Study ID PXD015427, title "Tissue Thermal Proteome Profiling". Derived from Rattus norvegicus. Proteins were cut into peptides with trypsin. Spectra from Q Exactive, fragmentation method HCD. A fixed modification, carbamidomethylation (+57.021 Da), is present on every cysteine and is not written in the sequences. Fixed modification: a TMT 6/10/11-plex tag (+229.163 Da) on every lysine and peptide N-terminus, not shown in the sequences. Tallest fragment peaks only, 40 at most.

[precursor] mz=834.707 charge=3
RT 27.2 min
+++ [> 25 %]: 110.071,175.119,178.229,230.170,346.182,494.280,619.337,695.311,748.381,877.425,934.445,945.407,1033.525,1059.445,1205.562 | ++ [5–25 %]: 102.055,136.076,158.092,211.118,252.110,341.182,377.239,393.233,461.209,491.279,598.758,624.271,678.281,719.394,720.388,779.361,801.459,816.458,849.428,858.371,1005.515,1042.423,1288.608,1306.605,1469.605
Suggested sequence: FNQEEGVGDTHNSYAYDGNR (confidence 99%)
Modified residues: only the fixed ones | Chemical formula: C103[13C]4H153N30[15N]O39 | Bond coverage: 17 of 19 | Stretches of unproven order: G8-D9, G18-N19
Peaks accounted for: 175.119 = y1 | 346.182 = y3 | 461.209 = y4 | 624.271 = y5 | 695.311 = y6 | 858.371 = y7 | 945.407 = y8 | 1059.445 = y9 | 598.758 = y10++ | 1469.605 = y13 | 377.239 = b1 | 491.279 = b2 | 619.337 = b3 | 748.381 = b4 | 877.425 = b5 | 934.445 = b6 | 1033.525 = b7 | 1205.562 = b9 | 1306.605 = b10 | 779.361 = b12++ | 158.092 = y1-NH3 | 678.281 = y6-NH3 | 1042.423 = y9-NH3 | 1288.608 = b10-H2O | 720.388 = a4 | 849.428 = a5 | 1005.515 = a7 | 252.110 = internal-HN | 102.055 = E immonium | 110.071 = H immonium | 136.076 = Y immonium | 230.170 = intact tag